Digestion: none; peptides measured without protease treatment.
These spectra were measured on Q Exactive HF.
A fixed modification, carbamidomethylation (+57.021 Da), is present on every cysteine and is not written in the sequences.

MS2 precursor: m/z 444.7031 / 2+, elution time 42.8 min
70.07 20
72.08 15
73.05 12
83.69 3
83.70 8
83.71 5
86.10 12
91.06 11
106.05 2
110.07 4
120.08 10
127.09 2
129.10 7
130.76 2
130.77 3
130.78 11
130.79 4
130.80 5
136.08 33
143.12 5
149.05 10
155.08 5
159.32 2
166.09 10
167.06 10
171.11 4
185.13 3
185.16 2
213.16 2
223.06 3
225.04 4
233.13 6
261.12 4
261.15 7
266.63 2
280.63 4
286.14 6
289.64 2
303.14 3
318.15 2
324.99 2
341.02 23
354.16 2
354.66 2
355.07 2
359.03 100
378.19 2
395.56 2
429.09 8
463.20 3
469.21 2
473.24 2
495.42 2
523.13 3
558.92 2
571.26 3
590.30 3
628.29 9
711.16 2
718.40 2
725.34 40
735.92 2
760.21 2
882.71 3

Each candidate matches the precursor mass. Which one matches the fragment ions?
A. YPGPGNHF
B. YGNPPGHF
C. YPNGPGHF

A - YPGPGNHF. In terms of matched b and y ions, the counts are 8 for A, 3 for B and 5 for C.

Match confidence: near certain
Peak annotations: Imm-P at 70.07; Imm-H at 110.07; Imm-F at 120.08; Imm-Y at 136.08; y1 at 166.09; a2 at 233.13; b2 at 261.12; y5²⁺ at 286.14; y2 at 303.14; b3 at 318.15; y7-NH3²⁺ at 354.66; y5 at 571.26; y6 at 628.29; y7 at 725.34